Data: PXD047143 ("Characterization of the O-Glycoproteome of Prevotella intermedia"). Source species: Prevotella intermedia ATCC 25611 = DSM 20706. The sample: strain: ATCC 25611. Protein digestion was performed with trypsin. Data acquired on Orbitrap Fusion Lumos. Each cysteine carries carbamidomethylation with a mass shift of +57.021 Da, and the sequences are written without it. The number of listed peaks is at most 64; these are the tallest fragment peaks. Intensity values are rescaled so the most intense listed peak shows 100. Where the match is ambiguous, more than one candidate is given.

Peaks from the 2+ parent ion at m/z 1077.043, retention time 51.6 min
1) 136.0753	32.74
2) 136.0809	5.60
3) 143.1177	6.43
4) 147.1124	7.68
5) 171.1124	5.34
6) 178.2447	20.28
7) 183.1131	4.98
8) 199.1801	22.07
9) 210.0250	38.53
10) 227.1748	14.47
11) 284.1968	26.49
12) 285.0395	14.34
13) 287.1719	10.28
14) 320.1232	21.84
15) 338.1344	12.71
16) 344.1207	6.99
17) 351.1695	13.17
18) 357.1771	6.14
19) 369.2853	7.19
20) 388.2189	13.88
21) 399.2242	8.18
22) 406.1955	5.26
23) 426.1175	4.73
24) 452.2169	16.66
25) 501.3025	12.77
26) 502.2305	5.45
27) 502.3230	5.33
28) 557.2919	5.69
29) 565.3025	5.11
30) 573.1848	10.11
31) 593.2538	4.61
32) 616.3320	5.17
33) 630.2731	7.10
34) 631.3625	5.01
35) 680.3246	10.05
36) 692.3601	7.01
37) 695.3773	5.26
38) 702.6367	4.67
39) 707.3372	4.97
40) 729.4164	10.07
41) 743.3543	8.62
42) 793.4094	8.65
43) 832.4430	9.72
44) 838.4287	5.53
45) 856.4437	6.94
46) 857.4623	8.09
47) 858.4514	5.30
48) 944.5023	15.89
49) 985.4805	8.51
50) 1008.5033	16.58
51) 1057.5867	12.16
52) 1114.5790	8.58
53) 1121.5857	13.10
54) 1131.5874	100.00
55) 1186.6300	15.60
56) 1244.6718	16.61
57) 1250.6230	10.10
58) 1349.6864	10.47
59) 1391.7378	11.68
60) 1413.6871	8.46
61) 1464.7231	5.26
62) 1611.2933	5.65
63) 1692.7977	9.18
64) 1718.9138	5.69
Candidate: LLGIDNNYELSQLDLTGM(ox)K
Posterior probability: 99%
Chemical formula: C93H153N23O33S
Backbone bonds with an ion: 12 of 18
Neutral mass: 2152.071 Da
Residues the ladder does not order: I4-N7, S11-Q12, G17-M18
Peaks accounted for: 147.1124 -> y1, 351.1695 -> y3, 452.2169 -> y4, 565.3025 -> y5, 680.3246 -> y6, 793.4094 -> y7, 1008.5033 -> y9, 1121.5857 -> y10, 1250.6230 -> y11, 1413.6871 -> y12, 227.1748 -> b2, 284.1968 -> b3, 287.1719 -> y3-CH4SO, 388.2189 -> y4-CH4SO, 501.3025 -> y5-CH4SO, 616.3320 -> y6-CH4SO, 729.4164 -> y7-CH4SO, 944.5023 -> y9-CH4SO, 1057.5867 -> y10-CH4SO, 1186.6300 -> y11-CH4SO, 1349.6864 -> y12-CH4SO, 1692.7977 -> y15-CH4SO, 199.1801 -> a2, 344.1207 -> int. DNN, 357.1771 -> int. QLD, 399.2242 -> int. LGID, 406.1955 -> int. YEL, 136.0753 -> imm(Y)